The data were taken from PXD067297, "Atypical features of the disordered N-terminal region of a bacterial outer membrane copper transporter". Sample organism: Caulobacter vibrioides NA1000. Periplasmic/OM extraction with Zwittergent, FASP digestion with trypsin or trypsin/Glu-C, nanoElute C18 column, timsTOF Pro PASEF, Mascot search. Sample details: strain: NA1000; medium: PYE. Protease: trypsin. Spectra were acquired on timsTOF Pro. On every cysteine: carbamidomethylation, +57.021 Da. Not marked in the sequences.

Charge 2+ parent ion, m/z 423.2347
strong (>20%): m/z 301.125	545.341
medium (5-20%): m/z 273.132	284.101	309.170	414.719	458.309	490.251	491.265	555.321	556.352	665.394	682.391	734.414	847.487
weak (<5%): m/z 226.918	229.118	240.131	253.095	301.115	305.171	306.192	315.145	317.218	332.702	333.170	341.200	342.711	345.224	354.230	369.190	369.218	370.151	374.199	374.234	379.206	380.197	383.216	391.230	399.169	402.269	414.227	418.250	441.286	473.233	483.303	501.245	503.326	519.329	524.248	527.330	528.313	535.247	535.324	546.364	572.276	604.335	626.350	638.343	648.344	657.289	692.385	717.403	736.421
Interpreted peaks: a2 at 273.132 | b2 at 301.125 | y6-H2O(2+) at 332.702 | y3 at 345.224 | b3-H2O at 370.151 | parent-H2O(2+) at 414.227 | parent-NH3(2+) at 414.719 | y4-NH3 at 441.286 | y4 at 458.309 | b4 at 501.245 | y5-H2O at 527.330 | y5-NH3 at 528.313 | y5 at 545.341 | b5 at 572.276 | y6 at 682.391
Suggested sequence: YHSLAVR, high, 99%
Modified residues: none | Monoisotopic mass: 844.4555 Da | Share of listed intensity explained: 48% | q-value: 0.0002 | Protein match: Anthranilate synthase component II/para-aminobenzoate synthase glutamine amidotransferase component II (CCNA_01974, A0A0H3C7W3) | Order not shown by the fragments: V6-R7